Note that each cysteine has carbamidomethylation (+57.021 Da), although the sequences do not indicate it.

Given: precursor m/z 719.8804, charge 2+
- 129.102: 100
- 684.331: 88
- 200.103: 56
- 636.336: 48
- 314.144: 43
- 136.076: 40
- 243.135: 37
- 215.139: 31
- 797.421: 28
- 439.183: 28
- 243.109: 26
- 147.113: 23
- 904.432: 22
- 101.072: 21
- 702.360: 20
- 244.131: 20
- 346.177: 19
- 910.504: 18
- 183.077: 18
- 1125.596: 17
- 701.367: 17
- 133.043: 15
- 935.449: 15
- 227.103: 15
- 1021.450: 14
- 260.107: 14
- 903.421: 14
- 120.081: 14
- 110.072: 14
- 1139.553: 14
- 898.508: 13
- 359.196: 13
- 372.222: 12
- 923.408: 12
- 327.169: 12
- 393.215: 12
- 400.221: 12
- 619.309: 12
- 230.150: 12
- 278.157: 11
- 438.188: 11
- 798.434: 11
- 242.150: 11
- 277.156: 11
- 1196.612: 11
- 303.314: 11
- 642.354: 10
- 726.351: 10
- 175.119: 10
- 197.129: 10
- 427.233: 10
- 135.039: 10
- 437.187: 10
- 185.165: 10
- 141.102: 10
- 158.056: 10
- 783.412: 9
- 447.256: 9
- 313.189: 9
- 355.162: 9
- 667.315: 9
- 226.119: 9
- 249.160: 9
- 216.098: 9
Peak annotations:
101.072	Q immonium
129.102	y1-H2O
147.113	y1
215.139	a2
243.135	b2
244.131	y2-H2O
359.196	y3
400.221	internal ASQL
642.354	b6
667.315	y6-NH3
684.331	y6
797.421	y7
910.504	y8
1125.596	y10
1196.612	y11
Best hit: LEASQLLPNNPDK
Match confidence: firm, 99%
Modifications: none
Molecular formula: C62H103N17O22
Explained intensity: 36%
Cleavages seen: 7 of 12
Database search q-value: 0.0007
Observed mass: 1437.746 Da

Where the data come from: Digested with trypsin. Fragmentation | HCD.